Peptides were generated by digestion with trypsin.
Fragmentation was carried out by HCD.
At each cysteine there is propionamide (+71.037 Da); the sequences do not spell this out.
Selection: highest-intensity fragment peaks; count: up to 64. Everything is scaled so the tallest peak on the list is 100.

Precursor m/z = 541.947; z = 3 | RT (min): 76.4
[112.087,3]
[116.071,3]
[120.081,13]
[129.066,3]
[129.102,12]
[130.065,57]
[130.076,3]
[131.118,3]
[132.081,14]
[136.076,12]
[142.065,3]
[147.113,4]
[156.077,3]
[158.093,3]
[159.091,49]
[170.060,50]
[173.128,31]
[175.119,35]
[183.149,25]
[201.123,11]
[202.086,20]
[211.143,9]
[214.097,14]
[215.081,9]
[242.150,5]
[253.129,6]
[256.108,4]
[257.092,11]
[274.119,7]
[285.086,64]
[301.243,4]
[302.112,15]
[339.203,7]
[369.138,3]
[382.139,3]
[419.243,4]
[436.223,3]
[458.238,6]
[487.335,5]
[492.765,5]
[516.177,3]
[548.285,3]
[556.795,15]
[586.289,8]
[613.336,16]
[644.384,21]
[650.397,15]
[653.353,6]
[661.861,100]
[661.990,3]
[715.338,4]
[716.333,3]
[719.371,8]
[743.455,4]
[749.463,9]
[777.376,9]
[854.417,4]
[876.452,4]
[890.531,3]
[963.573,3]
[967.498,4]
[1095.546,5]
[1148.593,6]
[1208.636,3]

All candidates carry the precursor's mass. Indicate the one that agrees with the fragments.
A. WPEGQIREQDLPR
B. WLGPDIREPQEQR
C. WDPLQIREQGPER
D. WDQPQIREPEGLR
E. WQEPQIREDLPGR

Which one? C, WDPLQIREQGPER. Compare the matched b and y ions: 2 for A, 3 for B, 11 for C, 4 for D and 2 for E.

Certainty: 99%
Explained peaks: imm. R-NH3 at 112.09 | y1-NH3 at 158.09 | imm. W at 159.09 | y1 at 175.12 | a2 at 274.12 | b2 at 302.11 | internal PLQ at 339.20 | y7^2 at 436.22 | y4 at 458.24 | y8^2 at 492.77 | y9-NH3^2 at 548.29 | y9^2 at 556.80 | y5 at 586.29 | y10^2 at 613.34 | y11-NH3^2 at 653.35 | y11^2 at 661.86 | y6 at 715.34 | y12^2 at 719.37 | y7-NH3 at 854.42 | y8-NH3 at 967.50 | y9-NH3 at 1095.55 | b9-H2O at 1148.59 | y10-NH3 at 1208.64